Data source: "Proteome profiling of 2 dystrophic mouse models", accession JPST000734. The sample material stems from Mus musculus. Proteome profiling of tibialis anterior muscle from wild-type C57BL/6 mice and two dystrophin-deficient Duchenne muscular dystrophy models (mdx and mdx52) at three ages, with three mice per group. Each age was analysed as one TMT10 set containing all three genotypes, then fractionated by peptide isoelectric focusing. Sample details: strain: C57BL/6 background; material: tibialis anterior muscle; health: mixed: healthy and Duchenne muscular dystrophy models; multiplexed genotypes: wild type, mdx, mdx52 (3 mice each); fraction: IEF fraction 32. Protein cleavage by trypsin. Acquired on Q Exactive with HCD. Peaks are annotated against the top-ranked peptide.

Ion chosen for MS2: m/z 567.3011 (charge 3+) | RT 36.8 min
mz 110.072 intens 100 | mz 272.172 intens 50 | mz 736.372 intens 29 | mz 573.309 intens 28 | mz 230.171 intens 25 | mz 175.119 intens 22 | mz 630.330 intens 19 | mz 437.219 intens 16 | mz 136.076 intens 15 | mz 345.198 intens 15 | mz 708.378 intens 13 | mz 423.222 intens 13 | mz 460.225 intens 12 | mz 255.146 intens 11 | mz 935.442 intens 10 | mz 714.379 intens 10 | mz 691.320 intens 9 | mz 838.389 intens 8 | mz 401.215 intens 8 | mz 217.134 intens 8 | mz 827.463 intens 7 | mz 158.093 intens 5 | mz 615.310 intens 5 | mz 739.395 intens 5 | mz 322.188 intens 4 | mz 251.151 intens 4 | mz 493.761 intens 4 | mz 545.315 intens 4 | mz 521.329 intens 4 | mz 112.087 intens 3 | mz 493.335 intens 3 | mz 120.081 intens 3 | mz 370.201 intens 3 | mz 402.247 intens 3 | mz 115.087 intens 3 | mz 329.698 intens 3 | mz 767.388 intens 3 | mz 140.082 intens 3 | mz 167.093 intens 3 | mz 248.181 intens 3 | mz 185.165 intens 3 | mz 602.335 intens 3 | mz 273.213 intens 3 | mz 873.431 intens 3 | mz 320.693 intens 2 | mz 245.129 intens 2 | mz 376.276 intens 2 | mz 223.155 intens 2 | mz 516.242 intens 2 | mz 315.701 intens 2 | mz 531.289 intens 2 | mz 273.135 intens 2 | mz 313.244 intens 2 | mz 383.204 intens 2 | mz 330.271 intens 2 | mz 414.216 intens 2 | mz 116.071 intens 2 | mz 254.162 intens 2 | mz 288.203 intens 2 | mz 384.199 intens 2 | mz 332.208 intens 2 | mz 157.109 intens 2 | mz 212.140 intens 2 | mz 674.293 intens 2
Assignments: {"175.119": "y_1", "272.172": "y_2", "401.215": "y_3", "516.242": "y_4", "615.310": "y_5", "714.379": "y_6", "827.463": "y_7", "345.198": "b_1", "573.309": "b_2", "736.372": "b_3", "873.431": "b_4", "437.219": "b_4^2", "493.761": "b_5^2", "157.109": "y_1-H2O", "158.093": "y_1-NH3", "254.162": "y_2-H2O", "255.146": "y_2-NH3", "383.204": "y_3-H2O", "545.315": "a_2", "708.378": "a_3", "223.155": "internal HL-CO", "251.151": "internal HL", "414.216": "internal YHL", "110.072": "imm(H)", "112.087": "imm(R-NH3)", "136.076": "imm(Y)", "230.171": "cleaved tag"}
Likeliest peptide: [TMT6plex]-DK[Succinyl]YHLVVDEPR - 0.90
Modified residues: a TMT 6/10/11-plex tag on the N-terminus and succinylation on K2
Formula: C73[13C]4H119N18[15N]O24
Precursor error: +2.0 ppm
Share of listed intensity explained: 72%
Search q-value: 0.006
Organism: Mus musculus